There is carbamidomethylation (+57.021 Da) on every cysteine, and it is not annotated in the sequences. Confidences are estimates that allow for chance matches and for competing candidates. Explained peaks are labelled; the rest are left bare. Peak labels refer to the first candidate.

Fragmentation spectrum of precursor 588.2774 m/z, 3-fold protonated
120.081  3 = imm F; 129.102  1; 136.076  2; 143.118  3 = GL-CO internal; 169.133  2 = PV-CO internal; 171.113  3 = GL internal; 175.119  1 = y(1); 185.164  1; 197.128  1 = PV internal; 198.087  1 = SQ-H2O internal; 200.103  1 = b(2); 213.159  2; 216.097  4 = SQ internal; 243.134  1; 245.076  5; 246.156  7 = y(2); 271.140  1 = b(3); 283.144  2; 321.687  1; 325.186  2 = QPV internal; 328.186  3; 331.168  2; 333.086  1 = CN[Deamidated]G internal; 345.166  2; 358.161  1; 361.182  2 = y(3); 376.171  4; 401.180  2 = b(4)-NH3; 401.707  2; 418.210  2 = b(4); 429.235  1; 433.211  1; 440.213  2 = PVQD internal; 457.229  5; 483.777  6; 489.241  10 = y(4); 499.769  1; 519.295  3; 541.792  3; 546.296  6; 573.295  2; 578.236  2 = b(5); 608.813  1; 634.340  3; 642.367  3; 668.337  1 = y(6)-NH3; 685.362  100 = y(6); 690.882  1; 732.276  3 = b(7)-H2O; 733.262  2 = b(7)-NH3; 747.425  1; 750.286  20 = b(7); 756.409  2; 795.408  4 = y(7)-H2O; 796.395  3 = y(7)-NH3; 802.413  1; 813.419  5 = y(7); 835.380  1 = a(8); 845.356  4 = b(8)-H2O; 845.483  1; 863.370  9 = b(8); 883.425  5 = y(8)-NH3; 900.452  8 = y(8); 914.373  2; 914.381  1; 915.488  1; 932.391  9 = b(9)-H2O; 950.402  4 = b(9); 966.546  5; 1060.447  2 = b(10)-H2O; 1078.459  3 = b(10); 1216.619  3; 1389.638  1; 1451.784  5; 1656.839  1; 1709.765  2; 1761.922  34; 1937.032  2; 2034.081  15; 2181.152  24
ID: QAAFCN[Deamidated]GLSQPVQDAR 95%
Mods: deamidation on N6 | Formula: C73H115N23O26S | Precursor mass error: -0.0 ppm | Backbone bonds with an ion: 12 of 15 | Source protein: Programmed cell death protein 1 (Pdcd1, Q02242) | Measured neutral mass: 1761.810 Da | Residues the ladder does not order: Q1-A2, N6-G7, P11-V12

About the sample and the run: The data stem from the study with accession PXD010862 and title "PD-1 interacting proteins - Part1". Biological source: Mus musculus. Conditions of this sample: material: CD4+ effector T cells; extract: Strep-Tactin affinity purification of PD-1 complexes. Digestion enzyme: trypsin. Source instrument: Orbitrap Fusion Lumos. Processing: isotope clusters collapsed and converted to charge 1; other peaks left as measured.